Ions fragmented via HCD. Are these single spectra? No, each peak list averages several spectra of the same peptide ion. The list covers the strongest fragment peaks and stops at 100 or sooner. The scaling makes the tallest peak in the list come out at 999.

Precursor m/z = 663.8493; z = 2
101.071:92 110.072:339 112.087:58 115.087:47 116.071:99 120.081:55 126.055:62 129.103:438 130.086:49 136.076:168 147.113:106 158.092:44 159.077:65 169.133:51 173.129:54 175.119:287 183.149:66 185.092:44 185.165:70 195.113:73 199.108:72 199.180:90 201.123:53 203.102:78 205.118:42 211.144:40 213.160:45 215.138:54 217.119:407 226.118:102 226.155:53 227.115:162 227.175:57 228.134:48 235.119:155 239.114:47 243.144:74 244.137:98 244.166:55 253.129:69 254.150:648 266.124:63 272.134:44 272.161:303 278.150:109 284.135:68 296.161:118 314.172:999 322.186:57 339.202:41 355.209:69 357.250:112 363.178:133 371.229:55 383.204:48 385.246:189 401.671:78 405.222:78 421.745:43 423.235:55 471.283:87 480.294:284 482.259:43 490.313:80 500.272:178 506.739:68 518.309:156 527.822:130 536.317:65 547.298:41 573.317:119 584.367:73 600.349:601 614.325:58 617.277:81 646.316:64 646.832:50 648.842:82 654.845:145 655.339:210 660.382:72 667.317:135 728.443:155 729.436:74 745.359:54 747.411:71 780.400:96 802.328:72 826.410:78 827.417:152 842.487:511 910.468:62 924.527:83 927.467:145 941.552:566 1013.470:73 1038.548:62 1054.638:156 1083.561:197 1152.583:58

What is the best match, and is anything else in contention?
SRGVFISYQNR
P(correct): 99%

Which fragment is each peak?
101.07 is Q immonium, 112.09 is R-NH3 immonium, 120.08 is F immonium, 136.08 is Y immonium, 158.09 is y1-NH3, 175.12 is y1, 227.12 is b2-NH3, 244.14 is b2, 272.13 is y2-NH3, 284.14 is b3-NH3, 322.19 is b6-NH3(2+), 383.20 is b4-NH3, 547.30 is b5, 654.85 is precursor-H2O(2+), 655.34 is precursor-NH3(2+), 660.38 is b6, 667.32 is y5, 747.41 is b7, 780.40 is y6, 910.47 is b8, 927.47 is y7, 1038.55 is b9, 1083.56 is y9, 1152.58 is b10

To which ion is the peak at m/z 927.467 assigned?
The ion y7 accounts for m/z 927.467: the last 7 residues (FISYQNR), charge 1+.

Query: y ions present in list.
y1, y5, y6, y7 and y9.

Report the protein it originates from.
NAD-dependent malic enzyme (maeA, P26616), residues 122 to 132.